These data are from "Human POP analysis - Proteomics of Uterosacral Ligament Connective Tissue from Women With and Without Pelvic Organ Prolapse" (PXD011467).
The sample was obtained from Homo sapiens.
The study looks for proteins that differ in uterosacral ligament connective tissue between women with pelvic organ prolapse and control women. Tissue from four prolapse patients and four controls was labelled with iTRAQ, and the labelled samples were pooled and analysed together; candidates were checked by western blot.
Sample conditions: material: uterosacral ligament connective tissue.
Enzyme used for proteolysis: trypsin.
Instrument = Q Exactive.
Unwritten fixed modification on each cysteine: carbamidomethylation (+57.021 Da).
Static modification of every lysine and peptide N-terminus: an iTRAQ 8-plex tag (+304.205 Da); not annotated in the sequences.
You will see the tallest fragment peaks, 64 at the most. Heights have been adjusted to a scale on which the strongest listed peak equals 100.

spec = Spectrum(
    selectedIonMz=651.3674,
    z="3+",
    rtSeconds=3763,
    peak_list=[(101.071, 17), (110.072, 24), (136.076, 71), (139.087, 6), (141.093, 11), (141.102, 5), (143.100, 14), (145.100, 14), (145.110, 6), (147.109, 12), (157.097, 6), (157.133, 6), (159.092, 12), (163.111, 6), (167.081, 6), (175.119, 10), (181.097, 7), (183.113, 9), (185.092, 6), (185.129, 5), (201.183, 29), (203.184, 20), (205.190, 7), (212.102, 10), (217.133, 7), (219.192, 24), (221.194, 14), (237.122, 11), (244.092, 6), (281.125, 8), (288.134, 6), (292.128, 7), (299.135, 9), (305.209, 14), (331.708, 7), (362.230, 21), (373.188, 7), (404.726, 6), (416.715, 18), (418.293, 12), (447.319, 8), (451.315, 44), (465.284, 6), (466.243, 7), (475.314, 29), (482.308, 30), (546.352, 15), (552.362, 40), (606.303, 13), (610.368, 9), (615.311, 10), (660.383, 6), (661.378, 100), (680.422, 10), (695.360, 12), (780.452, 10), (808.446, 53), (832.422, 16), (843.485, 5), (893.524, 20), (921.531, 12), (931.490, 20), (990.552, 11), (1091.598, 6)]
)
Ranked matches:
  GIADFLSTYQTK [confident, 99%]
Elemental formula: C75[13C]14H142N20[15N]2O26; Theoretical neutral mass: 1951.0876 Da; Intensity explained: 51%; Cleavages seen: 10 of 11; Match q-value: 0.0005; Neutral mass: 1951.080 Da; Termini: one end was not made by the enzyme
Fragment annotation:
- immonium Q, 101.07
- immonium Y, 136.08
- int(IA-28), 157.13
- int(IA), 185.13
- int(YQ), 292.13
- cleaved tag, 305.21
- y3-18^2, 331.71
- b1, 362.23
- a2, 447.32
- y1, 451.32
- b2, 475.31
- b3, 546.35
- y2, 552.36
- b4, 661.38
- y3, 680.42
- y9-17^2, 695.36
- a5, 780.45
- b5, 808.45
- y4, 843.49
- b6, 921.53
- b7-18, 990.55
- b8-18, 1091.60